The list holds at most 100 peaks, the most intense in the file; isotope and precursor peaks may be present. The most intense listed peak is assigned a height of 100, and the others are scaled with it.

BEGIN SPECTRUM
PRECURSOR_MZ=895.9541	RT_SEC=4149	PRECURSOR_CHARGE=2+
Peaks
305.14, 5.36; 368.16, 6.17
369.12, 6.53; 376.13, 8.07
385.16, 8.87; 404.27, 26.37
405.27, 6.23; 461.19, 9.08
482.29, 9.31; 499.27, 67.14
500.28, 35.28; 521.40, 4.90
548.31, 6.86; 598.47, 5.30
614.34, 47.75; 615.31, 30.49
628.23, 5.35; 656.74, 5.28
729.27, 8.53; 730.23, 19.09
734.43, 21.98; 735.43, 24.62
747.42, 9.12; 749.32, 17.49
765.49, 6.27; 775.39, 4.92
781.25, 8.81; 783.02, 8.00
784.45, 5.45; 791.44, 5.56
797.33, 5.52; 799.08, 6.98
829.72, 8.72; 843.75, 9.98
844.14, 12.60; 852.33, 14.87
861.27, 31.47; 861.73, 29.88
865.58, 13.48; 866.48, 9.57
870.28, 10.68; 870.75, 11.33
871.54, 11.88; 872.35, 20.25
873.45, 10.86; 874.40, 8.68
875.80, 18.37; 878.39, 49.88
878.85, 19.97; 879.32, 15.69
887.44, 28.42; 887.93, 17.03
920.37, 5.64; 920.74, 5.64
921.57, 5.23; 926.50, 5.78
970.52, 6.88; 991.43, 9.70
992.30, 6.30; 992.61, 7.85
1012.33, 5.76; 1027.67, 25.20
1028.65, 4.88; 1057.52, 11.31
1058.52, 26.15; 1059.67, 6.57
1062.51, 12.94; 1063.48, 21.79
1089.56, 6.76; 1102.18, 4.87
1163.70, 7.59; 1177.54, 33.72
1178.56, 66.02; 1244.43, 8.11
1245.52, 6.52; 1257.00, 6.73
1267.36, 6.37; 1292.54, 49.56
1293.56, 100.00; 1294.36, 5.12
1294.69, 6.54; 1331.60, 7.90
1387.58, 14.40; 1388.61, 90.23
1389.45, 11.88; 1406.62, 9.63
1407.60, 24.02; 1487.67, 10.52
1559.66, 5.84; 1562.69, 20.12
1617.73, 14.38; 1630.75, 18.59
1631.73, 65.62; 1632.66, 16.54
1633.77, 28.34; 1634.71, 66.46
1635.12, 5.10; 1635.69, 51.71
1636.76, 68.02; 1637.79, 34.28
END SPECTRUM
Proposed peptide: (tmtpro)-VGSGEWAADDNPLR (0.99)
Modifications: a TMTpro tag on the N-terminus | Backbone bonds with an ion: 10 of 13 | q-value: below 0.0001 | Species: Streptomyces formicae
Ions assigned:
368.16 → y3-NH3
376.13 → a1
385.16 → y3
404.27 → b1
405.27 → b1 iso1
461.19 → b2
482.29 → y4-NH3
499.27 → y4
548.31 → b3
614.34 → y5
656.74 → y12-H2O²⁺
729.27 → y6
734.43 → b5
871.54 → y8
920.37 → b6
991.43 → b7
992.30 → b7 iso1
1057.52 → y9
1062.51 → b8
1177.54 → b9
1292.54 → b10
1387.58 → y13
1388.61 → b11-H2O
1389.45 → b11-H2O iso1
1406.62 → b11

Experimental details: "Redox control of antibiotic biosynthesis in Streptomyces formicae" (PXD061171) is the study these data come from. The analysed material came from Streptomyces formicae. Recorded for this sample: material: whole-cell biomass; medium: SFM agar; time: 5 days growth. The proteins were cleaved with trypsin. Spectra were recorded on Orbitrap Eclipse using CID fragmentation. Expect fragment mass errors of up to 0.5 m/z.